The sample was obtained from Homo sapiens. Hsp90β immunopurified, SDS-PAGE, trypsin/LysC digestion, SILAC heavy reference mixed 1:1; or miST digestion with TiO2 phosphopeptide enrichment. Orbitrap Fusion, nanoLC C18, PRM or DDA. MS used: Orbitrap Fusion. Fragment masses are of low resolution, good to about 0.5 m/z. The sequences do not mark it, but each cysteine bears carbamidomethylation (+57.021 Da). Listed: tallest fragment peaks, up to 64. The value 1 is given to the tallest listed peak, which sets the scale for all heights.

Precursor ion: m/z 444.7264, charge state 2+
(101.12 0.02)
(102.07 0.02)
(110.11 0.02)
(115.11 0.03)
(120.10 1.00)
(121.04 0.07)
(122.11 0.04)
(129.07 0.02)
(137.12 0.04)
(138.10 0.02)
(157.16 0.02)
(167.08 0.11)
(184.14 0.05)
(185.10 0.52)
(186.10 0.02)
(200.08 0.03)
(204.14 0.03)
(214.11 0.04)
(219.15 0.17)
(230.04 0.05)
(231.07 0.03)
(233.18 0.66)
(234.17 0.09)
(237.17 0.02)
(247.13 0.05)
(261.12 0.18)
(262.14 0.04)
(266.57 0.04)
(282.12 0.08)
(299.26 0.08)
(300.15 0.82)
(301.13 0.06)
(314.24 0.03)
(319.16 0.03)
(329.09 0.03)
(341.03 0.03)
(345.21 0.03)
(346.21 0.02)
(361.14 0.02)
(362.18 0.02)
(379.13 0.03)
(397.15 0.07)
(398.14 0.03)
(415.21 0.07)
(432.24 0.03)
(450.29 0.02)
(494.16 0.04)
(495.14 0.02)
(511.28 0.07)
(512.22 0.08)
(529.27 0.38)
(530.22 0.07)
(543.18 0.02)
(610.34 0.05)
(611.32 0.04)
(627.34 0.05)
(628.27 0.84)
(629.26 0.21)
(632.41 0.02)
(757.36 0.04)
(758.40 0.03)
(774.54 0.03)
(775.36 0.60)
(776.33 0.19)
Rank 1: IFVNDDR[+10.0083]
Confidence: 99%
Other possibilities: -
Modifications: a heavy SILAC label on R7; Chemical formula: C32[13C]6H59N7[15N]4O13; Calculated monoisotopic mass: 887.4377 Da; Precursor error: +0.7 ppm; Cleavages seen: 6 of 6; Protein: Interleukin enhancer-binding factor 3 (ILF3, Q12906); Protein's organism: Homo sapiens; Residues the ladder does not order: none
Fragment ions:
(101.12 0.02) (?)
(102.07 0.02) (?)
(110.11 0.02) (?)
(115.11 0.03) (?)
(120.10 1.00) (F immonium)
(121.04 0.07) (?)
(122.11 0.04) (?)
(129.07 0.02) (?)
(137.12 0.04) (?)
(138.10 0.02) (?)
(157.16 0.02) (?)
(167.08 0.11) (y1-H2O)
(184.14 0.05) (?)
(185.10 0.52) (y1)
(186.10 0.02) (?)
(200.08 0.03) (?)
(204.14 0.03) (?)
(214.11 0.04) (?)
(219.15 0.17) (?)
(230.04 0.05) (?)
(231.07 0.03) (?)
(233.18 0.66) (a2)
(234.17 0.09) (?)
(237.17 0.02) (?)
(247.13 0.05) (?)
(261.12 0.18) (b2)
(262.14 0.04) (?)
(266.57 0.04) (?)
(282.12 0.08) (y2-H2O)
(299.26 0.08) (?)
(300.15 0.82) (y2)
(301.13 0.06) (?)
(314.24 0.03) (?)
(319.16 0.03) (?)
(329.09 0.03) (?)
(341.03 0.03) (?)
(345.21 0.03) (?)
(346.21 0.02) (?)
(361.14 0.02) (?)
(362.18 0.02) (?)
(379.13 0.03) (?)
(397.15 0.07) (y3-H2O)
(398.14 0.03) (?)
(415.21 0.07) (y3)
(432.24 0.03) (?)
(450.29 0.02) (?)
(494.16 0.04) (?)
(495.14 0.02) (?)
(511.28 0.07) (y4-H2O)
(512.22 0.08) (y4-NH3)
(529.27 0.38) (y4)
(530.22 0.07) (y4 M+1)
(543.18 0.02) (?)
(610.34 0.05) (y5-H2O)
(611.32 0.04) (?)
(627.34 0.05) (?)
(628.27 0.84) (y5)
(629.26 0.21) (y5 M+1)
(632.41 0.02) (?)
(757.36 0.04) (y6-H2O)
(758.40 0.03) (?)
(774.54 0.03) (?)
(775.36 0.60) (y6)
(776.33 0.19) (y6 M+1)